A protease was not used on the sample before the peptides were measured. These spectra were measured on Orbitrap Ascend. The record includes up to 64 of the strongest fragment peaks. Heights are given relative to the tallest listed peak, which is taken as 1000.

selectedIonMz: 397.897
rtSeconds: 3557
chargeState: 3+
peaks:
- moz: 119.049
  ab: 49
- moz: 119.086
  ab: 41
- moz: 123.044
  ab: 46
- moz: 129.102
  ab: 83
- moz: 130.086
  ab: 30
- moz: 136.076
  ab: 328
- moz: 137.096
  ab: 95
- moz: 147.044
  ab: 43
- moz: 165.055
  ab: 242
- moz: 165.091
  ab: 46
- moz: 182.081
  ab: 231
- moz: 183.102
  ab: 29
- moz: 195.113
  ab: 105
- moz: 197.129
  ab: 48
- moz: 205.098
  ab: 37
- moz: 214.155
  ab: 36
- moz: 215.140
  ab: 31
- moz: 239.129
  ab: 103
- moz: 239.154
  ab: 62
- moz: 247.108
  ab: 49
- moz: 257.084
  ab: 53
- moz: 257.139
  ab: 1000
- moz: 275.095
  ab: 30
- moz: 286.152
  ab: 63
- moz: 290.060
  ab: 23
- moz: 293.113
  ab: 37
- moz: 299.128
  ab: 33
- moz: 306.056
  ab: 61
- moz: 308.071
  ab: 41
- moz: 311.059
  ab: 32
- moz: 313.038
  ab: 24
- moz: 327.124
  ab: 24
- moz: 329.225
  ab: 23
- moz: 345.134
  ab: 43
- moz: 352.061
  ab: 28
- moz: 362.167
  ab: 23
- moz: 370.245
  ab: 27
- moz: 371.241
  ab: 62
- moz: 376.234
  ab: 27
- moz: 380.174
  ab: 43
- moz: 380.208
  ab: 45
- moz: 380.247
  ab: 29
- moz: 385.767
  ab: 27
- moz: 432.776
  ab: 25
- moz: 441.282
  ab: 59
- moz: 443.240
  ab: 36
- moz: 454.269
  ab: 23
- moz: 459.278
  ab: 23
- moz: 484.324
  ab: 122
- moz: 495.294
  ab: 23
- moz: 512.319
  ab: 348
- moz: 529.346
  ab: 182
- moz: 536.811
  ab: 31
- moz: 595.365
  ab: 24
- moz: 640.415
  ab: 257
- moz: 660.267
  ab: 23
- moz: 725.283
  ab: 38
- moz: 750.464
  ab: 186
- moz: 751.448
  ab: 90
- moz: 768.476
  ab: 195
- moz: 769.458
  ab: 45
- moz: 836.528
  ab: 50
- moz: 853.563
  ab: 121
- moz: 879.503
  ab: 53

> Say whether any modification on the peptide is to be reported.
No.

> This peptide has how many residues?
It contains 9 residues.

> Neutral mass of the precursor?
1190.669 Da, the result of (m/z minus 1.00728) times 3.

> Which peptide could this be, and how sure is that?
REILKQIEY
Match confidence: 0.99

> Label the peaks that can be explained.
136.076 is Y immonium, 182.081 is y1, 286.152 is b2, 293.113 is y2-18, 370.245 is internal LKQ, 371.241 is a3, 441.282 is b7(2+), 484.324 is a4, 495.294 is b4-17, 512.319 is b4, 640.415 is b5, 750.464 is b6-18, 751.448 is b6-17, 768.476 is b6